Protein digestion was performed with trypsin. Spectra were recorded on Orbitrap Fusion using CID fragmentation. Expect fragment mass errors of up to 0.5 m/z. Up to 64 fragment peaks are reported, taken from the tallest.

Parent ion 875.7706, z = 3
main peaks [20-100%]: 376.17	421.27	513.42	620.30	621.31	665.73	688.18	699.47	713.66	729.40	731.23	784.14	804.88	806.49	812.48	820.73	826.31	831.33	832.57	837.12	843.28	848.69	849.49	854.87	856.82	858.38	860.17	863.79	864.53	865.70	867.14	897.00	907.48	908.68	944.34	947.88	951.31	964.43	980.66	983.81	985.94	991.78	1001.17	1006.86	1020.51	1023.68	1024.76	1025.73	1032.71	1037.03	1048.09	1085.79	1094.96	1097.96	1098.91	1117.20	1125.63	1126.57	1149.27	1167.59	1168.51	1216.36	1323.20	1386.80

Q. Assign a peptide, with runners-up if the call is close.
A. (+229.16)-VTMGC(+57.02)EIFSMWQNLGEHK(+229.16)
Assignment confidence: high, 99%

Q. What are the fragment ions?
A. y2 (513.42), y4 (699.47), y5 (812.48), y12++ (860.17), b6 or b13++ (907.48), b14++ (964.43), b7 (1020.51), b16-H2O++ (1048.09), y16++ (1098.91), b17++ (1125.63), y17++ (1149.27), b8 (1167.59)

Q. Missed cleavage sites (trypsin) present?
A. There are none.

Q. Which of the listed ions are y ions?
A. y2, y4, y5, y12, y16 and y17.